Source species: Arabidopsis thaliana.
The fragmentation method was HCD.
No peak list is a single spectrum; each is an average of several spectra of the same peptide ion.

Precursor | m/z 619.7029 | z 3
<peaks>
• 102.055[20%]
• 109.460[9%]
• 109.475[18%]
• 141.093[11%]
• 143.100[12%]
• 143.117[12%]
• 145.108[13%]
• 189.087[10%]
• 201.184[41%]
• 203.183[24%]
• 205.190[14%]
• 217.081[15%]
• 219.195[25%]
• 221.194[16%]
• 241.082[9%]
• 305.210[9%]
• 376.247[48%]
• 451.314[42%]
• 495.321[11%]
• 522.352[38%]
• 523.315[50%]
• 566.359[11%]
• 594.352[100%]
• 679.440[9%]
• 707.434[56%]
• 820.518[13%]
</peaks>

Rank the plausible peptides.
[iTRAQ8plex]-AFALLSEEGIAK[iTRAQ8plex], near certain, 99%

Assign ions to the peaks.
451.314 y1+
522.352 y2+
376.247 b1+
523.315 b2+
594.352 b3+
707.434 b4+
820.518 b5+
495.321 a2+
566.359 a3+
679.440 a4+
189.087 internal SE-CO
217.081 internal SE
102.055 imm(E)
305.210 whole tag

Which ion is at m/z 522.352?
The peak at m/z 522.352 belongs to y2+, i.e. the last 2 residues (AK), charge 1+.

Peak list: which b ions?
b1, b2, b3, b4 and b5.